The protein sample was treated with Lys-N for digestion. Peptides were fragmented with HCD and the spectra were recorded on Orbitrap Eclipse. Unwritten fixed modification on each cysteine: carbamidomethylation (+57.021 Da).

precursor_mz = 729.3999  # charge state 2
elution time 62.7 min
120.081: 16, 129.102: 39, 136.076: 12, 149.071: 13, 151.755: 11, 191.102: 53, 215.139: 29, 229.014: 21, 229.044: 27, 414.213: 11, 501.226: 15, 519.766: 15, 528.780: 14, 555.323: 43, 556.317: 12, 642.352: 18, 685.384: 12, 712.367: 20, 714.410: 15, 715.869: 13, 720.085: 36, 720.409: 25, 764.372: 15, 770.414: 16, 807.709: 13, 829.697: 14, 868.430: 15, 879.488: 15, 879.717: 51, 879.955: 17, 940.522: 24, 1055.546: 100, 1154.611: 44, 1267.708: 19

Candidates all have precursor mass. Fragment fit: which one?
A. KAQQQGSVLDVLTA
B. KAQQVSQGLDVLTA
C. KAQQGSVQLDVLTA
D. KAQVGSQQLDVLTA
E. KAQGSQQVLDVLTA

B, peptide KAQQVSQGLDVLTA.

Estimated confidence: 99%
Peak assignments: 191.102 -> y2 | 215.139 -> int(LT) | 519.766 -> b10-NH3 2+ | 555.323 -> b5 | 642.352 -> b6 | 770.414 -> b7 | 940.522 -> b9 | 1055.546 -> b10 | 1154.611 -> b11 | 1267.708 -> b12